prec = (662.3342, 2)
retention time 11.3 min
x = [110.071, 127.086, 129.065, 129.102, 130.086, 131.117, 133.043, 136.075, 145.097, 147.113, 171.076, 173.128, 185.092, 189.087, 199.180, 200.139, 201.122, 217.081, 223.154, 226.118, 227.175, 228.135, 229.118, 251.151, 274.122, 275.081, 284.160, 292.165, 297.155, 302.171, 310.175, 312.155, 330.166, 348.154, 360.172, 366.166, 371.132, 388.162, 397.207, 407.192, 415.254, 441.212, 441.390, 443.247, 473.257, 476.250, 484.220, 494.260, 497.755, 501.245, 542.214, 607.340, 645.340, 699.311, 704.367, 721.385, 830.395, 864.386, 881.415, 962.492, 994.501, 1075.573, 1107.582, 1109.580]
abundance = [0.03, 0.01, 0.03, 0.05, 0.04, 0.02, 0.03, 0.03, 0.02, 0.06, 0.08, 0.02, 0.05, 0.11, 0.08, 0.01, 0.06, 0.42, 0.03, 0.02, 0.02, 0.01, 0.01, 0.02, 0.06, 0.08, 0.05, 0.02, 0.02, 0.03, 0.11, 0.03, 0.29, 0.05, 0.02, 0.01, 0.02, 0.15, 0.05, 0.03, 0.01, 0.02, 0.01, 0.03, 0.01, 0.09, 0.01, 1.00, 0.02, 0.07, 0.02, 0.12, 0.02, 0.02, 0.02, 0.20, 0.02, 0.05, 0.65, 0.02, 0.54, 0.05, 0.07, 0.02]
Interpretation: TDILC(cam)NLPSYK (confidence 99%)
Molecular formula: C58H94N14O19S
Error: -0.1 ppm
Intensity explained: 89%
Bond coverage: 9 of 10
Neutral mass: 1322.654 Da
Residues the ladder does not order: T1-D2
Peak labels:
147.113,y1
310.175,y2
397.207,y3
494.260,y4
607.340,y5
721.385,y6
881.415,y7
441.212,y7^2
994.501,y8
497.755,y8^2
1107.582,y9
217.081,b2
330.166,b3
443.247,b4
129.102,y1-H2O
130.086,y1-NH3
292.165,y2-H2O
476.250,y4-H2O
704.367,y6-NH3
864.386,y7-NH3
312.155,b3-H2O
699.311,b6-H2O
189.087,a2
302.171,a3
415.254,a4
185.092,internal PS
199.180,internal IL-CO
200.139,internal NL-CO
201.122,internal DI-CO
227.175,internal IL
228.135,internal NL
229.118,internal DI
274.122,internal LC(cam)
275.081,internal C(cam)N
348.154,internal PSY
388.162,internal LC(cam)N
501.245,internal ILC(cam)N
133.043,imm C(cam)
136.075,imm Y

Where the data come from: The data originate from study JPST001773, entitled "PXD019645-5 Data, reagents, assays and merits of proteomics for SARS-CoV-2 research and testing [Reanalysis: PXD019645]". Enzymatic digestion was performed using trypsin. Acquisition was done on Orbitrap Fusion Lumos.